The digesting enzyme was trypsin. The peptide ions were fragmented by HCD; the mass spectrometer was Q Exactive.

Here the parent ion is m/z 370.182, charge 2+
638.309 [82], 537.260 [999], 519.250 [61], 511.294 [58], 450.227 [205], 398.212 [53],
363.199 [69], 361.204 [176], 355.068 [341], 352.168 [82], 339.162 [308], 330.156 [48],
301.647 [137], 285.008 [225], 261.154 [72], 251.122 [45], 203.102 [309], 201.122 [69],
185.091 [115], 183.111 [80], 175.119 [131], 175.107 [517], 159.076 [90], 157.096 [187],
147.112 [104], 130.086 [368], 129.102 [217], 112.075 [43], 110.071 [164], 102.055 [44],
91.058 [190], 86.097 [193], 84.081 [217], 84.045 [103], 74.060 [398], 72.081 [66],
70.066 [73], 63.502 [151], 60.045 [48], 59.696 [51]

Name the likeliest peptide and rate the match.
TTSSSTR, 99%

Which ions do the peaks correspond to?
y1 +R at 175.119 | y3 +ST at 363.199 | y4 +S at 450.227 | y5 +S at 537.260 | y6 +T at 638.309 | b2 +TT at 203.102 | y5-H2O at 519.250 | b2-H2O at 185.091 | a1 at 74.060 | a2 at 175.107 | Imm-S at 60.045

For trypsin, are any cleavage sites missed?
Zero missed sites.